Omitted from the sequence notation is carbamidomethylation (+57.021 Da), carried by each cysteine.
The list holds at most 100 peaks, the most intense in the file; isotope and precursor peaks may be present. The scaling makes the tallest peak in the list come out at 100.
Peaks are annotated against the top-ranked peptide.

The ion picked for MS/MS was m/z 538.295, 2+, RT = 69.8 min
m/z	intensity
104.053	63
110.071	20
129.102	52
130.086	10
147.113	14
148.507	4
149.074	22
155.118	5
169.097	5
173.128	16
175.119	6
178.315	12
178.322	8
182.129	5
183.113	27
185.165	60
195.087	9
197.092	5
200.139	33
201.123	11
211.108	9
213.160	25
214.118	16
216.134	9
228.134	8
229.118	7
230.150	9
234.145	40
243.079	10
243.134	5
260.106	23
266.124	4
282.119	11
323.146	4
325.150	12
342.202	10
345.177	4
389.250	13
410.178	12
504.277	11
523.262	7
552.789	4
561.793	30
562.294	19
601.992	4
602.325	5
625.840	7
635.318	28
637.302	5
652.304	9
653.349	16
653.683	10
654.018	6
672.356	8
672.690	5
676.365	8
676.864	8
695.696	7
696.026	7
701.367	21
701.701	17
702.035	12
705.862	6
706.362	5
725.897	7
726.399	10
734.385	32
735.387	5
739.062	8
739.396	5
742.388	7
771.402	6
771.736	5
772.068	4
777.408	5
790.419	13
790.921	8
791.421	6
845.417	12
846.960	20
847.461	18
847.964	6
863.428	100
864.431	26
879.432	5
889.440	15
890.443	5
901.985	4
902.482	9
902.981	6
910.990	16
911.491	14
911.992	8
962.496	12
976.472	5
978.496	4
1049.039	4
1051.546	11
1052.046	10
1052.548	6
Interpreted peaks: 863.428 (y7), 104.053 (immonium M), 185.165 (a2), 734.385 (y6), 635.318 (y5), 864.431 (y7 13C), 213.160 (b2), 389.250 (y3), 962.496 (y8), 845.417 (y7-H2O), 504.277 (y4), 342.202 (b3), 175.119 (y1), 735.387 (y6 13C)
Best hit: LVEVMDTLR
Confidence: secure
PTMs: none | Formula: C46H82N12O15S | Calculated monoisotopic mass: 1074.5743 Da | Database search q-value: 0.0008 | Observed mass: 1074.575 Da

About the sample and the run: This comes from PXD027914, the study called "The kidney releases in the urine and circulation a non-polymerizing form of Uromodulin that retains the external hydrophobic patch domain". Immunoprecipitation with anti-THP+EHP antibody; urea denaturation, TCEP reduction, chloroacetamide alkylation, PNGase F deglycosylation, trypsin/LysC or chymotrypsin digestion, C18 cleanup; Orbitrap Fusion Lumos (CID or EThcD) or Exploris 480 with FAIMS. The sample: organism: Homo sapiens; method: Orbitrap Fusion Lumos, trypsin digest, EThcD. Protein digestion was performed with trypsin. Note that fragmentation was by HCD.